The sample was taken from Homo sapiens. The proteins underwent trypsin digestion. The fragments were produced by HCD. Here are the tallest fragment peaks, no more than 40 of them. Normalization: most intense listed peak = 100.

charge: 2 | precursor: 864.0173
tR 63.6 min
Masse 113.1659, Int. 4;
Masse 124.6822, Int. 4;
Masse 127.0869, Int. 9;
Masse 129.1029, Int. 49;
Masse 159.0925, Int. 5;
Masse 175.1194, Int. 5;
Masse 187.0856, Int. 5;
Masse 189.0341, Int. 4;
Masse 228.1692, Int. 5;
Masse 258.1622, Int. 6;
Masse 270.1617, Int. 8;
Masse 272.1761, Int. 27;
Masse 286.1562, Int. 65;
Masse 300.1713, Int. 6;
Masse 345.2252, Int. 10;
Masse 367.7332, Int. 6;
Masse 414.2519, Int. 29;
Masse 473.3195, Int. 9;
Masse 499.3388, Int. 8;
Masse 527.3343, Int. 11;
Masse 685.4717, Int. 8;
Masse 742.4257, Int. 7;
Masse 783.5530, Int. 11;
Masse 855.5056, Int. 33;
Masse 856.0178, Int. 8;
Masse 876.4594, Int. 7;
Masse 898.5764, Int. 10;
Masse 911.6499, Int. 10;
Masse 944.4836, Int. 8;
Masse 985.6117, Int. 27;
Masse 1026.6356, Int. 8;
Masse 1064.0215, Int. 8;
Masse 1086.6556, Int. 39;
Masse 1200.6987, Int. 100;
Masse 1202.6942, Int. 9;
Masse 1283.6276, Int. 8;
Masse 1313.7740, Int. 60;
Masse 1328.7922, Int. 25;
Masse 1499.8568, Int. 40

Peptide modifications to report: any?
None to report.

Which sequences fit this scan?
KVWINTSDIILVGLR
Conf.: 99%

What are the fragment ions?
- 175.1194: y1
- 345.2252: y3
- 783.5530: y7
- 898.5764: y8
- 985.6117: y9
- 1086.6556: y10
- 1200.6987: y11
- 1313.7740: y12
- 1499.8568: y13
- 228.1692: b2
- 414.2519: b3
- 527.3343: b4
- 742.4257: b6
- 944.4836: b8
- 499.3388: a4
- 855.5056: p-NH3 2+
- 258.1622: int. VW-CO
- 272.1761: int. WI-CO
- 286.1562: int. VW
- 300.1713: int. WI
- 159.0925: W immonium

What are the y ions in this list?
y1, y3, y7, y8, y9, y10, y11, y12 and y13.

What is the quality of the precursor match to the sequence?
The error is +3.4 ppm, given a calculated m/z of 864.0143.

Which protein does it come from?
Eukaryotic translation initiation factor 1A, Y-chromosomal (EIF1AY, O14602), residues 68 to 82; it is shared, with other genes numbering 1.